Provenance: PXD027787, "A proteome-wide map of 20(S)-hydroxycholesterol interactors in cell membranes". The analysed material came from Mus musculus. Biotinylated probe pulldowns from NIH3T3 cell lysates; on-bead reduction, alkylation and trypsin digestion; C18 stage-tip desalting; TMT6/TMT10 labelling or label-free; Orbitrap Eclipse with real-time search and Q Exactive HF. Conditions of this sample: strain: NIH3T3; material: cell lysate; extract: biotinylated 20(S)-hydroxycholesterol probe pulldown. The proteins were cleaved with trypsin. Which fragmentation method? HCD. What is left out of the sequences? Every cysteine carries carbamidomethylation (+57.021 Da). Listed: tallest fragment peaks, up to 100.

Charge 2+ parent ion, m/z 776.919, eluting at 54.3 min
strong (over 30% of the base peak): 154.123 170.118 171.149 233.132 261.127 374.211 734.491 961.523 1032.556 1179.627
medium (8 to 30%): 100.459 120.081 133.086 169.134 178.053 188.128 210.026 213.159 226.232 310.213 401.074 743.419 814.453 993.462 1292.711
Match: M(+15.99)LLFAFANALAQAR [almost certain, 99%]
Elemental formula: C71H113N19O18S
Monoisotopic mass: 1551.8232 Da
Explained intensity: 57%
Observed mass: 1551.823 Da
Residues the ladder does not order: M1-L2, N8-A11, Q12-R14
Peak assignments: [(743.419, "y7"), (814.453, "y8"), (961.523, "y9"), (1032.556, "y10"), (1292.711, "y12"), (261.127, "b2"), (374.211, "b3"), (1179.627, "b11"), (310.213, "b3-CH4SO"), (233.132, "a2"), (120.081, "imm(F)")]